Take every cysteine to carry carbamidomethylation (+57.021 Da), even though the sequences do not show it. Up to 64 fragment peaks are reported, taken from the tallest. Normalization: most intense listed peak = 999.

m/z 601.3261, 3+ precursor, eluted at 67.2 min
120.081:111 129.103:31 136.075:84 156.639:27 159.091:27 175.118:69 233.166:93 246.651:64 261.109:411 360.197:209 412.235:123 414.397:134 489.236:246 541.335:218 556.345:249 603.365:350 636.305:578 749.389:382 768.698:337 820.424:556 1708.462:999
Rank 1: FLGGLLFAYALFEANR
ID confidence: very likely
Theoretical neutral mass: 1800.9563 Da
Mass error: +0.1 ppm
Bond coverage: 6 of 15
Neutral mass: 1800.956 Da
Annotation: 175.118 y1; 360.197 y3; 489.236 y4; 636.305 y5; 749.389 y6; 820.424 y7; 233.166 a2; 120.081 immonium F; 136.075 immonium Y

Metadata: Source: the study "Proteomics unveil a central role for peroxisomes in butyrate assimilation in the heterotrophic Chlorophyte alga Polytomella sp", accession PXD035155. Source species: Polytomella sp. SAG 198.80. The study asks which metabolic pathways let the non-photosynthetic green alga Polytomella sp. assimilate butyrate, a volatile fatty acid found in dark fermentation effluents. Cells were grown on acetate or butyrate at 1 gC/L, sampled in exponential phase and compared by label-free quantitative proteomics, with three biological replicates per carbon source. Experimental condition: strain: SAG 198.80; material: cells; medium: HBP medium with butyrate (1 gC/L); time: exponential growth phase. Cleavage enzyme: trypsin. Instrument: Q Exactive HF.